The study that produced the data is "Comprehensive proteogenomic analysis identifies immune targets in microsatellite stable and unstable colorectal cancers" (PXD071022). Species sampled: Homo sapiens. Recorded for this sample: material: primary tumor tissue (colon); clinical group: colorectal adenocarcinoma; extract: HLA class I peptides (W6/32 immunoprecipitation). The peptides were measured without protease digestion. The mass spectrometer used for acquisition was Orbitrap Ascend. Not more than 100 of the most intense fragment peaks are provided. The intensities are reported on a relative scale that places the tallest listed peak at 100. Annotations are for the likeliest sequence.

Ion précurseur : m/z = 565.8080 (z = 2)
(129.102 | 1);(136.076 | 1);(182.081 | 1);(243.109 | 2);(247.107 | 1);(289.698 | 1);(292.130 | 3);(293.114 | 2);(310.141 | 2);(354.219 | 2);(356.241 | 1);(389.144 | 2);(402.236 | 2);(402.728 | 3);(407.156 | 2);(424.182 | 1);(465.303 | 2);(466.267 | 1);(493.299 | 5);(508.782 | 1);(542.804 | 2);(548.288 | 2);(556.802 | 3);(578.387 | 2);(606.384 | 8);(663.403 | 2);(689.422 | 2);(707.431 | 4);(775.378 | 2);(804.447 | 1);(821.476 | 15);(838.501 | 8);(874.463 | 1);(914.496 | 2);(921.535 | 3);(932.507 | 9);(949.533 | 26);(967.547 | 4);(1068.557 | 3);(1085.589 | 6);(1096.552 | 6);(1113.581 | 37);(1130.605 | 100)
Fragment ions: y1 +Y at 182.081 | y2 +Q at 310.141 | y3 +N at 424.182 | y6 +HLT at 775.378 | b3 +RKA at 356.241 | b4 +H at 493.299 | b5 +L at 606.384 | b6 +T at 707.431 | b6^2 at 354.219 | b7 +N at 821.476 | b8 +Q at 949.533 | y2-H2O at 292.130 | y2-NH3 at 293.114 | y3-NH3 at 407.156 | b6-H2O at 689.422 | b7-NH3 at 804.447 | b7-H2O^2 at 402.236 | b7-NH3^2 at 402.728 | b8-NH3 at 932.507 | b8-H2O^2 at 466.267 | a4 at 465.303 | a5 at 578.387 | a8 at 921.535 | p-H2O^2 at 556.802 | p at 1130.605 | imm Y at 136.076
Ranking:
1. RKAHLTNQY	0.99
Modified residues: none; Elemental formula: C49H79N17O14; Monoisotopic mass: 1129.5992 Da; Precursor error: +2.0 ppm; Matched intensity: 71%; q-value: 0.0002; Protein match: Polyadenylate-binding protein 4 (PABPC4, Q13310); Organism: Homo sapiens; Residues the ladder does not order: R1-A3